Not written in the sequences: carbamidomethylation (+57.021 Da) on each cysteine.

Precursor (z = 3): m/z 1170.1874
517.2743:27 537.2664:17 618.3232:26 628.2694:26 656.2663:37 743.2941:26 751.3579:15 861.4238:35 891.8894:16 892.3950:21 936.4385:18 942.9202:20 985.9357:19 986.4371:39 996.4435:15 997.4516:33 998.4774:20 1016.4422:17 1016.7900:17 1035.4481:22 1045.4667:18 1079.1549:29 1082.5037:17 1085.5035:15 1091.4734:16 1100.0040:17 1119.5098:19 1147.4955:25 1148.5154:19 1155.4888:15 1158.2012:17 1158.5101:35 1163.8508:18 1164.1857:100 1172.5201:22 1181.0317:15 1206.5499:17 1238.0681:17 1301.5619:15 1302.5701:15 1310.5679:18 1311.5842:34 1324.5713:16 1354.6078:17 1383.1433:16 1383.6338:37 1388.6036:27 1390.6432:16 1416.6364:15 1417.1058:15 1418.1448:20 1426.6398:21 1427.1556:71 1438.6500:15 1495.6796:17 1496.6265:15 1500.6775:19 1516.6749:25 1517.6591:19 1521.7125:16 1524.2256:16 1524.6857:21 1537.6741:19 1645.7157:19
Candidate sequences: {"SGETSGHSGSFLYQVSTHEQSESSHGWTGPSTR picked at isotope +1": "85%"}
Elemental formula: C147H215N45O56
Calculated monoisotopic mass: 3506.5359 Da
From protein: Filaggrin (FLG, P20930)
Taxon: Homo sapiens
Order not shown by the fragments: S1-H7, S10-L12, S16-T17, E22-S23, G26-W27, G29-R33
Peak labels:
* 517.27 = y5+
* 618.32 = y6+ +T
* 861.42 = y8+ +GW
* 998.48 = y9+ +H
* 1085.50 = y10+ +S
* 1301.56 = y12+ +ES
* 1388.60 = y13+ +S
* 1516.67 = y14+ +Q
* 1645.72 = y15+ +E
* 891.89 = y16++ +H
* 985.94 = y18++ +ST
* 1035.45 = y19++ +V
* 1181.03 = y21++ +YQ
* 1354.61 = y24++ +SFL
* 1383.14 = y25++ +G
* 1426.64 = y26++ +S
* 656.27 = b7+
* 743.29 = b8+ +S
* 1147.50 = b12+
* 1310.57 = b13+ +Y
* 1438.65 = b14+ +Q
* 1537.67 = b15+ +V
* 996.44 = b19++
* 1172.52 = y21-NH3++
* 1302.57 = y23-NH3++
* 1418.14 = y26-NH3++
* 628.27 = a7+
* 1119.51 = a12+
* 1163.85 = precursor-H2O+++
* 1164.19 = precursor-NH3+++
* 892.40 = y16++ M+1
* 986.44 = y18++ M+1
* 1383.63 = y25++ M+1

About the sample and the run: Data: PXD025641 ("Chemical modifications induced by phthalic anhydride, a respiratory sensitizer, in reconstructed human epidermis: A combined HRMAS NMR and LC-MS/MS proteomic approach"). In terms of species, the sample is from Homo sapiens. Proteins precipitated with ammonium acetate in methanol, reduced with DTT, alkylated with iodoacetamide, trypsin digested; C18 nanoLC (160 min gradient), Orbitrap with HCD fragmentation, data-dependent MS/MS. Conditions of this sample: material: reconstructed human epidermis. Digestion: trypsin. Which instrument? Q Exactive HF.